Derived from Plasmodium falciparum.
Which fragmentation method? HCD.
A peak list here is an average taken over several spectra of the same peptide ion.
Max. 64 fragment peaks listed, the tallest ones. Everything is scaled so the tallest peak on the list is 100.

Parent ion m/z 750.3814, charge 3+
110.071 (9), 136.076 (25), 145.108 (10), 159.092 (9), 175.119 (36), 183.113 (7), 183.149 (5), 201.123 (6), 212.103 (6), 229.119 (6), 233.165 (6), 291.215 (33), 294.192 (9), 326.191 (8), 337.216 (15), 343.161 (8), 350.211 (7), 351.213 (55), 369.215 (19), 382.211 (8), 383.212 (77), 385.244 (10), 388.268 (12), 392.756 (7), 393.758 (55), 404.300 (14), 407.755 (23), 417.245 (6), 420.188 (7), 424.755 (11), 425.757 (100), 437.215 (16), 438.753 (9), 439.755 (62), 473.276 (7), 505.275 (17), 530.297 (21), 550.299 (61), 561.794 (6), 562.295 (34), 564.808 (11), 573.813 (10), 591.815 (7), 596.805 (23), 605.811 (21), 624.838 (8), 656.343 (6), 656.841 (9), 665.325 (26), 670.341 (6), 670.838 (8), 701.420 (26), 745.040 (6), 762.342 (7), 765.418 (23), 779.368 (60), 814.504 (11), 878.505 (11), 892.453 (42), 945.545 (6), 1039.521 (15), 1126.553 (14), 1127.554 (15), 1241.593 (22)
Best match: [iTRAQ4plex]-K[iTRAQ4plex]SM[Oxidation]NIMNSFINDIFDR (99%)
PTMs: an iTRAQ 4-plex tag on the N-terminus, an iTRAQ 4-plex tag on K1 and oxidation on M3
Elemental formula: C92[13C]6H157N25[15N]2O29S2
Monoisotopic mass: 2248.1224 Da
Intensity explained: 54%
Backbone bonds with an ion: 12 of 15
Assigned peaks:
y1 175.119
y3 437.215
y4 550.299
y5 665.325
y6 779.368
y7 892.453
y8 1039.521
y9 1126.553
b3(2+) 326.191
b4 765.418
b4(2+) 383.212
b5 878.505
b5(2+) 439.755
b6(2+) 505.275
b7(2+) 562.295
b8(2+) 605.811
y3-NH3 420.188
y6-NH3 762.342
b4-CH4SO 701.420
b5-CH4SO 814.504
b6-CH4SO 945.545
b8-H2O(2+) 596.805
b9-H2O(2+) 670.341
b9-NH3(2+) 670.838
internal DI-CO 201.123
internal DI 229.119
internal IND 343.161
whole tag 145.108
y9 13C 1127.554